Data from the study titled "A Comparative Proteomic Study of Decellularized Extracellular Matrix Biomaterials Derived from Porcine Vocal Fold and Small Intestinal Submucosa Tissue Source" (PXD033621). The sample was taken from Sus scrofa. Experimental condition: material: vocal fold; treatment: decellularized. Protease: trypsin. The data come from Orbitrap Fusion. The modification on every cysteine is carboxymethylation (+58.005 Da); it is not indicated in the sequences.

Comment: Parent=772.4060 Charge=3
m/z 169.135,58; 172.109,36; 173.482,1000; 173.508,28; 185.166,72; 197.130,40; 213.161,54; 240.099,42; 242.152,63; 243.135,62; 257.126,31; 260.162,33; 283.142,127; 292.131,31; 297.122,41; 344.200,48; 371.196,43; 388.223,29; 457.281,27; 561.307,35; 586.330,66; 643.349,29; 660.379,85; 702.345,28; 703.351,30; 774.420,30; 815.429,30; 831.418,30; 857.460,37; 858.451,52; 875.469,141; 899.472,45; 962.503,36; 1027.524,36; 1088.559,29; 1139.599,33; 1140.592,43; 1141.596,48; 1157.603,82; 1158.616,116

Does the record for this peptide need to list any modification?
None to report.

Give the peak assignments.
{"185.166": "a2", "213.161": "b2", "242.152": "y2-H2O", "243.135": "y2-NH3", "260.162": "y2", "283.142": "PGQ internal", "344.200": "PVF internal", "371.196": "y3-NH3", "388.223": "y3", "457.281": "PVFL internal", "561.307": "b5", "586.330": "PVFLE internal", "643.349": "b6-NH3", "660.379": "b6", "702.345": "y6", "774.420": "b7", "815.429": "y7", "857.460": "b8-H2O", "858.451": "b8-NH3", "875.469": "b8", "962.503": "y8", "1139.599": "b11-H2O", "1141.596": "y10-NH3", "1157.603": "b11", "1158.616": "y10"}

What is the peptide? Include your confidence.
VIYQGVNTPGQPVFLEGQQQL
Est. probability: 99%

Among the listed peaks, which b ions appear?
b2, b5, b6, b7, b8 and b11.

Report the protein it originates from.
Myosin-binding protein C, slow-type (MYBPC1, A0A4X1T308), residues 1213 to 1233 (shared; other genes: 2).